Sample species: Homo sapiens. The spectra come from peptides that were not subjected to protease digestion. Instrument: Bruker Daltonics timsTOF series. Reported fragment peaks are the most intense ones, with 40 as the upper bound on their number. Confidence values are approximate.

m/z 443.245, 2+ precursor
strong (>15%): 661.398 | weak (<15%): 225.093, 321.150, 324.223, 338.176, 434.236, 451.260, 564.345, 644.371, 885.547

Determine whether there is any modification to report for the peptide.
None.

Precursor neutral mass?
The value is 884.475 Da, the product of (m/z − 1.00728) and 2.

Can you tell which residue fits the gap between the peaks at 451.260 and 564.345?
Observed 113.085, residue mass 113.084, matched to leucine or isoleucine (L/I).

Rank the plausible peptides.
SHLLLLCS
Confidence: 0.90
Close rivals: SHPIIYR (0.10)
The evidence is split between these peptides.

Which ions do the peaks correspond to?
225.093 → b2
338.176 → b3
434.236 → p-H2O++
451.260 → b4
564.345 → b5
661.398 → y6

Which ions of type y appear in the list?
y6.